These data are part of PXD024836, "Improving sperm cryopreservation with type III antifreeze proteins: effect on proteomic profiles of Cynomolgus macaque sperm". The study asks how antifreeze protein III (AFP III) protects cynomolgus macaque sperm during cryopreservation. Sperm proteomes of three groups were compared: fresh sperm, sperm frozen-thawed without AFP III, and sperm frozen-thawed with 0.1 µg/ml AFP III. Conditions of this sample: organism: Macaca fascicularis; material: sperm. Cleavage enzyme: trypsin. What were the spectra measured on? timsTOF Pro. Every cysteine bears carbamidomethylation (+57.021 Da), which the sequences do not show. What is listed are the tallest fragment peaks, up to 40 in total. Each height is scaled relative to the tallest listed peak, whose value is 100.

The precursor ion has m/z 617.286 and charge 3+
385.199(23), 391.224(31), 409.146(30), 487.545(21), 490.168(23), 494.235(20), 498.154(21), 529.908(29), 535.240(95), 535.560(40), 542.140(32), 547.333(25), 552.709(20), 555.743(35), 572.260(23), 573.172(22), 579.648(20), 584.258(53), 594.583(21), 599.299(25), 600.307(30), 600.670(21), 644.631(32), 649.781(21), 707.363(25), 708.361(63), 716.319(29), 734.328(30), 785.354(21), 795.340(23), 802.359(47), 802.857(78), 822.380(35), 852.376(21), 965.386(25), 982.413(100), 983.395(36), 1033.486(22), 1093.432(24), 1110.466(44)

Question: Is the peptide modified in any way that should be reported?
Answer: Nope.

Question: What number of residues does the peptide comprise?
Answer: Peptide length = 14 residues.

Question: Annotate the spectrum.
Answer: y3 391.22; y4 547.33; y5 707.36; y6 822.38; y7 982.41; y8 1110.47; y8++ 555.74; y12++ 802.36; y12+++ 535.24; b9++ 572.26; b13++ 852.38; y7-NH3 965.39; y8-NH3 1093.43; y12++ M+1 802.86

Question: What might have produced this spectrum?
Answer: VFHGWLQCDCRPFK
Assignment confidence: high